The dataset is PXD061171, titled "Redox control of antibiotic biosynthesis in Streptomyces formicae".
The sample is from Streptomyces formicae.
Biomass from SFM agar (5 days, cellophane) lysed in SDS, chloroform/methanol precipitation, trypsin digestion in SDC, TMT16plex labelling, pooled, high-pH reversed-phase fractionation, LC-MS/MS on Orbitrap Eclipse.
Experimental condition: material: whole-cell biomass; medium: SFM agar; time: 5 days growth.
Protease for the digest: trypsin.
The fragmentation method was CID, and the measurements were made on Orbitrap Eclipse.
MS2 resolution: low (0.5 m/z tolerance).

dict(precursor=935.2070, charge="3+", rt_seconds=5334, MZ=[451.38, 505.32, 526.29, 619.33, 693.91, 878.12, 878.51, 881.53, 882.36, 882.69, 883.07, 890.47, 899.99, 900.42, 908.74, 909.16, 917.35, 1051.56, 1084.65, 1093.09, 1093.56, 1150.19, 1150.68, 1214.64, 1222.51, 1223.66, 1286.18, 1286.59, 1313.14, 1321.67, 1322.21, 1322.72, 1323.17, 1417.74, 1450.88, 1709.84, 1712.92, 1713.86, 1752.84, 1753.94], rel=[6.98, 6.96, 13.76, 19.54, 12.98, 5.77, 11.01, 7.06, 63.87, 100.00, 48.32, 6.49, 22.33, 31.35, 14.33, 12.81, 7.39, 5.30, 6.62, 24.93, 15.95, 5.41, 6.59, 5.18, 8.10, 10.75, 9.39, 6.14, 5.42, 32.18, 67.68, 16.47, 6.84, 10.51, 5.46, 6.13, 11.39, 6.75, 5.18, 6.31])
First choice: (+304.21)-AEPEVVIIFDYGDK(+304.21)PAK(+304.21), 99%
PTMs: a TMTpro tag on the N-terminus, a TMTpro tag on K14 and a TMTpro tag on K17; Formula: C112[13C]21H210N22[15N]6O36; Monoisotopic mass: 2802.5989 Da; Matched intensity: 18%; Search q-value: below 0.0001; Protein: ABC transporter (Iron.B12.siderophore.hemin), periplasmic substrate-binding component (KY5_6810c, A0A291QJT4); Position in protein: 263-279; Protein's organism: Streptomyces formicae; Measured neutral mass: 2802.599 Da
Labelled peaks: y1+ (451.38), y4++ (526.29), y3+ (619.33), y7++ (693.91), y10++ (881.53), y4+ (1051.56), b14++ (1093.56), y15++ (1150.19), y16++ (1214.64), y6+ (1223.66), b10+ (1417.74), b13+ (1752.84), b13+ M+1 (1753.94)